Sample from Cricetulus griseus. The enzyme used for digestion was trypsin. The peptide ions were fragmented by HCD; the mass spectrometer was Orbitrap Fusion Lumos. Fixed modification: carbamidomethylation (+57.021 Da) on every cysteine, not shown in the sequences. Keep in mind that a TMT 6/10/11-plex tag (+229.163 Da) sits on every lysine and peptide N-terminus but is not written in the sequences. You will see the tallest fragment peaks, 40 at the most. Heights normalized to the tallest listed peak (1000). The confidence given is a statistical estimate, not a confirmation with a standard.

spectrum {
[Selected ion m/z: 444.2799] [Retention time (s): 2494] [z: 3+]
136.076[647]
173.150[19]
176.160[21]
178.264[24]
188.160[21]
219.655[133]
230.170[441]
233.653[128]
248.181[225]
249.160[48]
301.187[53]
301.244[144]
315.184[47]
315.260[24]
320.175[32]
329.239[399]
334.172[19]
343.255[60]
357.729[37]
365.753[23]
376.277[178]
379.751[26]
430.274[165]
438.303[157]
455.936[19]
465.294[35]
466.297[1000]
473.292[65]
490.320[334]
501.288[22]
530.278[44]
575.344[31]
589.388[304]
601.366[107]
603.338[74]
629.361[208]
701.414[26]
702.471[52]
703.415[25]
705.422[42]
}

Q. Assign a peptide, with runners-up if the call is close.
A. VHYIVNK (99%)

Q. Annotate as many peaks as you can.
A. {"136.076": "Imm-Y", "230.170": "cleaved tag", "233.653": "b2(2+)", "301.244": "a1", "315.184": "b3(2+)", "329.239": "b1", "376.277": "y1", "438.303": "a2", "466.297": "b2", "473.292": "y2-NH3", "490.320": "y2", "589.388": "y3", "601.366": "a3", "629.361": "b3", "702.471": "y4"}

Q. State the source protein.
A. Alpha-2-macroglobulin (I79_001343, G3GUI1), residues 708 to 714; it is shared, with other genes numbering 1.

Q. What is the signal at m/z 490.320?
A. m/z 490.320 represents y2, namely the last 2 residues (NK), charge 1+.